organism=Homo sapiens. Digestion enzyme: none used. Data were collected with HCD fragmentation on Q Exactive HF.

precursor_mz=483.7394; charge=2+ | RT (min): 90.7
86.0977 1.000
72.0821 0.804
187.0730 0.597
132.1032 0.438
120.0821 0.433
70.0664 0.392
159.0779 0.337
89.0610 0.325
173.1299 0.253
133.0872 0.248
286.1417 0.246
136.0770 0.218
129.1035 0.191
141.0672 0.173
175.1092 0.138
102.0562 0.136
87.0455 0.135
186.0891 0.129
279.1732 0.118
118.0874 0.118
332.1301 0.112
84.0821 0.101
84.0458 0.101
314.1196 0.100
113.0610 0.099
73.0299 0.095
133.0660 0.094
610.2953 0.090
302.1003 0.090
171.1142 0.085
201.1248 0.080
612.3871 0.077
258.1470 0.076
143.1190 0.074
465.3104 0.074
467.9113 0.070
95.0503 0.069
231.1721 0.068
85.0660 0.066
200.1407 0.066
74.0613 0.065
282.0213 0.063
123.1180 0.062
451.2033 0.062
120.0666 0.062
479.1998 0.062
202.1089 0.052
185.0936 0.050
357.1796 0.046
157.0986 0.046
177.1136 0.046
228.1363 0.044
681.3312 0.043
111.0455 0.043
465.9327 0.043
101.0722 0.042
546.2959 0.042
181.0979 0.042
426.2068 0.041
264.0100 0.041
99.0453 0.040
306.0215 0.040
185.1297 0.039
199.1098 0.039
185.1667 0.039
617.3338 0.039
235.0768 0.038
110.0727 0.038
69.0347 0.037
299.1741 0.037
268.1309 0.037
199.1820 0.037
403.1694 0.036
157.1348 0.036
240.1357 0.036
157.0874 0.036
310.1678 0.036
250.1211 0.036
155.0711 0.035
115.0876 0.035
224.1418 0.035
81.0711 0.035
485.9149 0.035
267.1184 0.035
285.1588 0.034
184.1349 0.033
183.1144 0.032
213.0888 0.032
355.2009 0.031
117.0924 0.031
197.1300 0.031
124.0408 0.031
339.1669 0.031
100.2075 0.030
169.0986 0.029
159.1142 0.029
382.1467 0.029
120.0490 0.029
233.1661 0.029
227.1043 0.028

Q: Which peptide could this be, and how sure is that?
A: {"GEVAPSM[+15.9949]FL": 0.99}

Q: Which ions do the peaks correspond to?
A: 70.0664 is Imm-P | 72.0821 is Imm-V | 84.0458 is Imm-E-H2O | 86.0977 is Imm-L/I | 102.0562 is Imm-E | 120.0821 is Imm-F | 132.1032 is y1 | 143.1190 is int(VA-CO) | 157.0986 is int(PS-CO) | 159.0779 is a2 | 169.0986 is int(AP) | 171.1142 is int(VA) | 185.0936 is int(PS) | 187.0730 is b2 | 235.0768 is int(SM[+15.9949]) | 258.1470 is a3 | 268.1309 is b3-H2O | 279.1732 is y2 | 286.1417 is b3 | 314.1196 is int(PSM[+15.9949]-H2O) | 332.1301 is int(PSM[+15.9949]) | 339.1669 is b4-H2O | 355.2009 is int(VAPS) | 357.1796 is b4 | 382.1467 is int(SM[+15.9949]F) | 403.1694 is int(APSM[+15.9949]) | 426.2068 is y3 | 479.1998 is int(PSM[+15.9949]F) | 546.2959 is y5-CH4SO | 610.2953 is y5 | 617.3338 is y6-CH4SO | 681.3312 is y6

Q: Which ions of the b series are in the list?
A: b2, b3 and b4.

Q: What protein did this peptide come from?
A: NPC intracellular cholesterol transporter 1 (NPC1, O15118), residues 729 to 737.

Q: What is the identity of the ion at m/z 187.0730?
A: The peak at m/z 187.0730 belongs to b2, i.e. the first 2 residues (GE), charge 1+.

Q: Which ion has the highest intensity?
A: m/z 86.0977 is Imm-L/I: the immonium ion of leucine or isoleucine.